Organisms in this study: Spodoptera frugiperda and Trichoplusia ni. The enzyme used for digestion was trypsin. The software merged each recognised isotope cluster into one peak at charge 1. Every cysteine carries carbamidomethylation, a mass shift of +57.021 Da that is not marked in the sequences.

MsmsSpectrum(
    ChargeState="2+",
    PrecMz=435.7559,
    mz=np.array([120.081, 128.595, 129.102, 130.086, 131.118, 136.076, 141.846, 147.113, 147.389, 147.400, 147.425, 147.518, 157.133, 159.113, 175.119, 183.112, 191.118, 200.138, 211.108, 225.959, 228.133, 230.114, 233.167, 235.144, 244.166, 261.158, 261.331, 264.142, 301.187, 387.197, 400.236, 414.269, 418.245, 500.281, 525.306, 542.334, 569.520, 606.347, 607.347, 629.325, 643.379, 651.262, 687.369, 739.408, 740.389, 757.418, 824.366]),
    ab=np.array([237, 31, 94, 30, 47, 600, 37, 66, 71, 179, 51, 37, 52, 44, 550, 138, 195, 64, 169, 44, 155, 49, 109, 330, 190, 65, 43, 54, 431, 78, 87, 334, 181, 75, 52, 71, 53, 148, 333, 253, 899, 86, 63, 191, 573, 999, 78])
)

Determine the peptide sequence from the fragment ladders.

The uncharged mass of the precursor at m/z 435.7559 (2+) is 869.497 Da.

Stepping through the y ions from the C-terminus, beginning from water plus a proton (19.018):
y1 147.113: +128.095 = K
y2 244.166: +97.053 = P
y3 301.187: +57.021 = G
y4 414.269: +113.082 = L/I
y5 542.334: +128.065 = Q
y6 643.379: +101.045 = T
y7 757.418: +114.039 = N
Step from the final y ion to the whole peptide (MH+): 113.09 = L/I

So the match is LNTQLGPK, and its mass works out to 869.497 Da. Note that the steps do not separate L from I.

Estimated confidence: 99%
Ion assignments: 129.102 y(1)-18; 130.086 y(1)-17; 147.113 y(1); 200.138 a(2); 211.108 b(2)-17; 228.133 b(2); 230.114 internal TQ; 244.166 y(2); 301.187 y(3); 414.269 y(4); 525.306 y(5)-17; 542.334 y(5); 643.379 y(6); 739.408 y(7)-18; 740.389 y(7)-17; 757.418 y(7)